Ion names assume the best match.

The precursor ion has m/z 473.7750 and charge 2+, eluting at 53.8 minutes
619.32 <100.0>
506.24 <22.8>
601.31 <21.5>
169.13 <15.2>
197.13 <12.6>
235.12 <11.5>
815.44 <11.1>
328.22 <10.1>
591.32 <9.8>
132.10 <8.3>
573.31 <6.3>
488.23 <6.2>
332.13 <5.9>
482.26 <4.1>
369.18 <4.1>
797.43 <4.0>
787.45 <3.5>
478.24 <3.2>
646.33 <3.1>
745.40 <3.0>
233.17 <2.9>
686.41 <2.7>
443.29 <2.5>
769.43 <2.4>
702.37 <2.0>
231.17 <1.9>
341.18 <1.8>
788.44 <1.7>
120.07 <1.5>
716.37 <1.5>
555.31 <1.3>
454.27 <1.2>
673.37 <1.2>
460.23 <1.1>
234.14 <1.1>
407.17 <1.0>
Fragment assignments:
- 132.10: y1+ +L
- 231.17: y2+ +V
- 328.22: y3+ +P
- 235.12: b2+ +HP
- 407.17: b4+ +DG
- 506.24: b5+ +V
- 619.32: b6+ +I
- 716.37: b7+ +P
- 815.44: b8+ +V
- 332.13: b3-H2O+
- 488.23: b5-H2O+
- 601.31: b6-H2O+
- 797.43: b8-H2O+
- 478.24: a5+
- 591.32: a6+
- 787.45: a8+
- 169.13: internal-PV-CO
- 197.13: internal-PV
- 369.18: internal-PDGV
- 482.26: internal-PDGVI
Best match: HPDGVIPVL
Match probability: 0.99
Modified residues: none; Error: +7.5 ppm; Bonds covered: 6 of 8; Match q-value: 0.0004; Source protein: NADH dehydrogenase [ubiquinone] iron-sulfur protein 3, mitochondrial (NDUFS3, O75489); Observed mass: 945.535 Da; Stretches of unproven order: H1-P2, D3-G4

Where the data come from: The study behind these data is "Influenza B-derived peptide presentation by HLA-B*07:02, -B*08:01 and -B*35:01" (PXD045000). Sampled organism(s): Homo sapiens. Take into account that no protease digestion was applied to these peptides. Instrument of acquisition: Q Exactive.